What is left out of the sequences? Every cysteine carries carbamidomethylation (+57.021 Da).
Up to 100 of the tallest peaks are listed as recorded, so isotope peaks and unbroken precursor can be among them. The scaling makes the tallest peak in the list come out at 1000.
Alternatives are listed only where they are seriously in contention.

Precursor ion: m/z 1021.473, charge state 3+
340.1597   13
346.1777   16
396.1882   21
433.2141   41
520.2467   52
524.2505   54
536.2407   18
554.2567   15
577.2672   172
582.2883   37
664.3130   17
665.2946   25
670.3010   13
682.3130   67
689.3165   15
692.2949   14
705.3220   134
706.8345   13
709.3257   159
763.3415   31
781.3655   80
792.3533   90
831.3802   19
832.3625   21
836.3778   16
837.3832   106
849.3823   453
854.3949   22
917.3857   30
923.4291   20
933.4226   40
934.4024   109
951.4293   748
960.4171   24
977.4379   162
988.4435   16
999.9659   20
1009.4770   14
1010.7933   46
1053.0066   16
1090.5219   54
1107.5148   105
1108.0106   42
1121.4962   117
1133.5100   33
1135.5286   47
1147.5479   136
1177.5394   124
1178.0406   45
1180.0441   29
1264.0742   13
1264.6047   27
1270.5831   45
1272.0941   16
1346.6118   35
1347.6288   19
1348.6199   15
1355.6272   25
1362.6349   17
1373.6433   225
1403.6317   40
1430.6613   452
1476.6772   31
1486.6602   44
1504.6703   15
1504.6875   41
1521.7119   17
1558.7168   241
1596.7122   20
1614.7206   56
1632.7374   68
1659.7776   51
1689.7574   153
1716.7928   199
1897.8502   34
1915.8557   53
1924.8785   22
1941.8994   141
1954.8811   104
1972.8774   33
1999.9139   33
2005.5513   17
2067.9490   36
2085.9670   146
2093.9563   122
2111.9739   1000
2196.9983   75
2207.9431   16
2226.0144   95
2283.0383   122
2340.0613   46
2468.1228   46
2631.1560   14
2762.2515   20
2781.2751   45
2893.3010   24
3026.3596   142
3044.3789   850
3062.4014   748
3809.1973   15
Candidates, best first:
- GPQGPSGQAGNP(+15.99)GPQGTQGPEGLQGSQGSSGNR, probability 90%
Molecular formula: C121H192N44O50
Share of listed intensity explained: 79%
Cleavages seen: 22 of 32
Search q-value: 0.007
Protein: Collagen alpha-5(VI) chain (Col6a5, A6H584)
Residues: 1593-1625
Precursor neutral mass: 3061.397 Da
Residues the ladder does not order: G1-G4, P5-S6, G7-Q8, P14-Q15, P20-E21, S30-R33
Peaks accounted for:
340.16  b4+
396.19  int. P(+15.99)GPQ
433.21  y4+
520.25  y5+
524.25  b6+
554.26  int. P(+15.99)GPQGT
577.27  y6+
582.29  int. PEGLQG
692.29  b8-NH3+
705.32  y7+
706.83  y15-H2O++
709.33  b8+
763.34  b9-NH3+
792.35  y8+
831.38  y9-H2O+
832.36  y9-NH3+
837.38  b10+
849.38  y9+
923.43  a11+
933.42  b11-H2O+
934.40  b11-NH3+
951.43  b11+
960.42  y10-NH3+
977.44  y10+
999.97  y21++
1090.52  y11+
1121.50  b13+
1133.51  y24-NH3++
1147.55  y12+
1177.54  y25++
1178.04  y25++ isotope
1346.61  b15+
1355.63  y14-H2O+
1373.64  y14+
1403.63  b16+
1430.66  y15+
1476.68  a17+
1486.66  b17-H2O+
1504.67  b17+
1558.72  y16+
1614.72  b18-H2O+
1632.74  b18+
1659.78  y17+
1689.76  b19+
1716.79  y18+
1897.85  b21-H2O+
1915.86  b21+
1924.88  y20-NH3+
1941.90  y20+
1954.88  b22-H2O+
1972.88  b22+
2067.95  b23-H2O+
2085.97  b23+
2093.96  y22-H2O+
2111.97  y22+
2197.00  b24-NH3+
2226.01  y23+
2283.04  y24+
2340.06  b26-H2O+
2468.12  b27-H2O+
2762.25  y30-H2O+
3062.40  prec+

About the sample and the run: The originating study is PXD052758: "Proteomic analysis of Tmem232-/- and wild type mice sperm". The biological material was derived from Mus musculus. The sample: material: sperm from caudal epididymis; time: 8 weeks old; multiplexed genotypes: Tmem232 knockout and wild type. Proteolysis was carried out with trypsin. The mass spectrometer was timsTOF Pro. Multiply charged fragments may be listed at their singly charged m/z, since the data were charge-deconvoluted.